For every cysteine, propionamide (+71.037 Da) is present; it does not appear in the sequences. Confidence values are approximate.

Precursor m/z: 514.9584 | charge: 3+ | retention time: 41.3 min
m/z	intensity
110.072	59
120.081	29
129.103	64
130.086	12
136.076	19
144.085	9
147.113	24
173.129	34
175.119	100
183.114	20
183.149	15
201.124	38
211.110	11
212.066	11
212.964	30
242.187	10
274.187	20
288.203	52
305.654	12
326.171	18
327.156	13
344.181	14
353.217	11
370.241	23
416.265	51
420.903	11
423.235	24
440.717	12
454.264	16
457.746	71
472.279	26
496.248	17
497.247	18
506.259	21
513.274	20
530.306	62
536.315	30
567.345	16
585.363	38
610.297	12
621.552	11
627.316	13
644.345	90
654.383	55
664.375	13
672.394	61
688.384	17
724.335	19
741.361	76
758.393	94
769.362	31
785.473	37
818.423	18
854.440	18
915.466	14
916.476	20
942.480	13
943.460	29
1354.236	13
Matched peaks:
y1 175.119
y2 288.203
y3 416.265
y4 530.306
y5 644.345
y6 758.393
b2 242.187
b4 472.279
b5 585.363
b6 672.394
b7 785.473
y4-NH3 513.274
y5-NH3 627.316
y6-NH3 741.361
b3-H2O 353.217
b4-H2O 454.264
b6-H2O 654.383
internal LS-CO 173.129
internal LS-H2O 183.114
internal LS 201.124
internal LET-H2O 326.171
internal LET 344.181
Candidate: KLETLSLNNNQLR
Probability correct: 99%
Formula: C65H115N21O22; Backbone bonds with an ion: 10 of 12; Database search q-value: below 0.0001; Order taken from the database: K1-L2, E3-T4

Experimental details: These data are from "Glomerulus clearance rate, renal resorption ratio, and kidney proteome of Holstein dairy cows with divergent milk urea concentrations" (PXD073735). Species: Bos taurus. Experimental condition: strain: German Holstein; material: kidney cortex and medulla; medium: total mixed ration, 15% crude protein. Digestion: trypsin. Note that the instrument was Q Exactive HF.